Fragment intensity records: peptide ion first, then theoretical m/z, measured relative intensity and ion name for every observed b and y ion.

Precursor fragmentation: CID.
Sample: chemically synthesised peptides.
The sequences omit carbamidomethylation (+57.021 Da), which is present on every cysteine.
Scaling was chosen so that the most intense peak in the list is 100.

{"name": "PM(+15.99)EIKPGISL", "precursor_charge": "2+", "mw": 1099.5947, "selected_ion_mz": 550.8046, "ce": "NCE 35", "ms2": [[219.134, 19, "y2"], [245.095, 42, "b2"], [356.689, 5, "b6²⁺"], [374.138, 28, "b3"], [385.199, 5, "b7²⁺"], [389.239, 5, "y4"], [428.761, 23, "y8²⁺"], [441.741, 47, "b8²⁺"], [485.257, 100, "b9²⁺"], [486.292, 67, "y5"], [487.222, 70, "b4"], [502.278, 21, "y9²⁺"], [614.387, 40, "y6"], [615.317, 26, "b5"], [727.471, 37, "y7"], [769.391, 5, "b7"], [856.514, 79, "y8"], [882.475, 23, "b8"], [969.507, 19, "b9"], [1003.549, 16, "y9"]]}

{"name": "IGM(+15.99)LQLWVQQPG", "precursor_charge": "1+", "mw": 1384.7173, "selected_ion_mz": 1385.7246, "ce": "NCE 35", "ms2": [[672.375, 3, "b6"], [714.357, 2, "y6"], [827.441, 2, "y7"], [858.454, 8, "b7"], [957.523, 17, "b8"], [1068.584, 3, "y9"], [1085.581, 19, "b9"], [1213.640, 100, "b10"], [1215.619, 2, "y10"], [1310.693, 2, "b11"]]}

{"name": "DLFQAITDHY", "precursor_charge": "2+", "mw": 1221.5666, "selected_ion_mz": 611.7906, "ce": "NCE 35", "ms2": [[182.081, 10, "y1"], [229.118, 19, "b2"], [319.140, 5, "y2"], [360.172, 1, "y6²⁺"], [376.187, 25, "b3"], [424.201, 3, "y7²⁺"], [434.167, 19, "y3"], [497.735, 100, "y8²⁺"], [504.245, 18, "b4"], [521.254, 57, "b9²⁺"], [535.215, 97, "y4"], [554.277, 4, "y9²⁺"], [575.282, 39, "b5"], [648.299, 49, "y5"], [688.366, 57, "b6"], [719.336, 68, "y6"], [789.414, 12, "b7"], [847.394, 44, "y7"], [904.441, 3, "b8"], [994.463, 39, "y8"], [1041.500, 25, "b9"]]}

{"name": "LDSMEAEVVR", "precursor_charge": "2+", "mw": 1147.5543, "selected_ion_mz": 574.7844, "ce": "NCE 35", "ms2": [[175.119, 6, "y1"], [229.118, 13, "b2"], [274.187, 13, "y2"], [287.171, 2, "y5²⁺"], [316.150, 13, "b3"], [373.256, 22, "y3"], [417.213, 2, "y7²⁺"], [447.191, 4, "b4"], [460.729, 23, "y8²⁺"], [502.298, 29, "y4"], [518.242, 3, "y9²⁺"], [647.271, 10, "b6"], [702.378, 55, "y6"], [776.313, 6, "b7"], [833.419, 11, "y7"], [875.382, 9, "b8"], [920.451, 100, "y8"], [974.450, 8, "b9"], [1035.478, 4, "y9"]]}

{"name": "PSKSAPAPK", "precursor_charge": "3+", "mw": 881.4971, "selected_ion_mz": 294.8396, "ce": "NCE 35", "ms2": [[147.113, 7, "y1"], [157.097, 3, "b3²⁺"], [185.092, 3, "b2"], [206.631, 100, "y4²⁺"], [236.132, 33, "b5²⁺"], [242.150, 5, "y5²⁺"], [244.166, 21, "y2"], [284.658, 9, "b6²⁺"], [285.666, 5, "y6²⁺"], [313.187, 16, "b3"], [315.203, 10, "y3"], [320.177, 10, "b7²⁺"], [349.713, 3, "y7²⁺"], [368.703, 9, "b8²⁺"], [393.229, 40, "y8²⁺"], [400.219, 3, "b4"], [412.255, 45, "y4"], [471.256, 12, "b5"], [570.325, 2, "y6"]]}

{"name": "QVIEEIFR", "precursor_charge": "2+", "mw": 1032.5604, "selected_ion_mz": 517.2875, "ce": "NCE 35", "ms2": [[175.119, 10, "y1"], [228.134, 15, "b2"], [322.187, 80, "y2"], [341.218, 6, "b3"], [347.182, 3, "y5²⁺"], [403.724, 69, "y6²⁺"], [435.271, 51, "y3"], [453.258, 21, "y7²⁺"], [470.261, 2, "b4"], [564.314, 76, "y4"], [599.304, 2, "b5"], [693.357, 100, "y5"], [712.388, 2, "b6"], [806.441, 61, "y6"], [859.456, 2, "b7"], [905.509, 1, "y7"]]}

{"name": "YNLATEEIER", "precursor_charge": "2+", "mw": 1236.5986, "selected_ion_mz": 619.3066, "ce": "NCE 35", "ms2": [[278.114, 59, "b2"], [304.162, 8, "y2"], [391.198, 34, "b3"], [417.246, 19, "y3"], [462.235, 25, "b4"], [480.753, 4, "y8²⁺"], [537.775, 3, "y9²⁺"], [546.288, 21, "y4"], [563.282, 7, "b5"], [675.331, 34, "y5"], [692.325, 4, "b6"], [776.378, 94, "y6"], [821.368, 4, "b7"], [847.416, 100, "y7"], [934.452, 4, "b8"], [960.500, 73, "y8"], [1063.494, 4, "b9"], [1074.543, 4, "y9"]]}

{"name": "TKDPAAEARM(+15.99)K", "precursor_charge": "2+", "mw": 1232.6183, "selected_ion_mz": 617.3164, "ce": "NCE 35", "ms2": [[230.150, 16, "b2"], [345.177, 42, "b3"], [357.177, 2, "b7²⁺"], [361.187, 2, "y6²⁺"], [445.232, 42, "y8²⁺"], [450.249, 1, "y3"], [470.746, 6, "b9²⁺"], [502.745, 36, "y9²⁺"], [513.267, 3, "b5"], [521.286, 17, "y4"], [544.264, 10, "b10²⁺"], [566.793, 3, "y10²⁺"], [584.304, 17, "b6"], [650.329, 7, "y5"], [713.346, 8, "b7"], [721.366, 4, "y6"], [784.384, 1, "b8"], [792.403, 2, "y7"], [889.456, 100, "y8"], [940.485, 8, "b9"], [1004.483, 23, "y9"]]}

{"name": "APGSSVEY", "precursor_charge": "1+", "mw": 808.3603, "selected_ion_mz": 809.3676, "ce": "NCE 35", "ms2": [[311.124, 7, "y2"], [313.151, 10, "b4"], [400.183, 10, "b5"], [410.192, 12, "y3"], [497.224, 3, "y4"], [499.251, 45, "b6"], [584.256, 3, "y5"], [628.294, 100, "b7"], [641.278, 3, "y6"], [738.330, 28, "y7"]]}

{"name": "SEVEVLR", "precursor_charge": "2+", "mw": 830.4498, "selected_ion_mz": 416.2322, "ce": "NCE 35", "ms2": [[175.119, 5, "y1"], [217.082, 59, "b2"], [288.203, 9, "y2"], [308.195, 10, "y5²⁺"], [316.150, 17, "b3"], [387.271, 12, "y3"], [445.193, 5, "b4"], [516.314, 41, "y4"], [544.261, 3, "b5"], [615.382, 100, "y5"], [657.345, 3, "b6"]]}